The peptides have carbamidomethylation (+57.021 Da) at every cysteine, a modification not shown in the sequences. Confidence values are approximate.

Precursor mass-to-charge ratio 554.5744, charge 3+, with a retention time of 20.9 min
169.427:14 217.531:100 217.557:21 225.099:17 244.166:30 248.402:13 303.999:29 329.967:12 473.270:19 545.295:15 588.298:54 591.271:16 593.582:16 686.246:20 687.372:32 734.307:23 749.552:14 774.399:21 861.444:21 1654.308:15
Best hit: SHTDNMDSSVDQTPK
Posterior probability: 0.99
PTMs: none
Chemical formula: C65H104N20O29S
Theoretical neutral mass: 1660.6999 Da
Species: Danio rerio
Order not shown by the fragments: S1-H2, T3-M6, Q12-T13, P14-K15
Peak annotations:
169.427 14 n/a
217.531 100 n/a
217.557 21 n/a
225.099 17 b2
244.166 30 y2
248.402 13 n/a
303.999 29 n/a
329.967 12 n/a
473.270 19 y4
545.295 15 n/a
588.298 54 y5
591.271 16 n/a
593.582 16 n/a
686.246 20 b6
687.372 32 y6
734.307 23 n/a
749.552 14 n/a
774.399 21 y7
861.444 21 y8
1654.308 15 n/a

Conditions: The sample was sourced from Danio rerio. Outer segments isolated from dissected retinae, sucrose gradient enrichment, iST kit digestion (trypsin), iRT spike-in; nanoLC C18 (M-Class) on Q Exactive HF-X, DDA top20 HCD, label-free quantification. The sample: material: photoreceptor outer segments (retina); genotype: wild type sibling; time: adult, 5 months; extract: sucrose gradient enriched outer segments. Peptides were produced with trypsin as the protease. Fragmentation = HCD.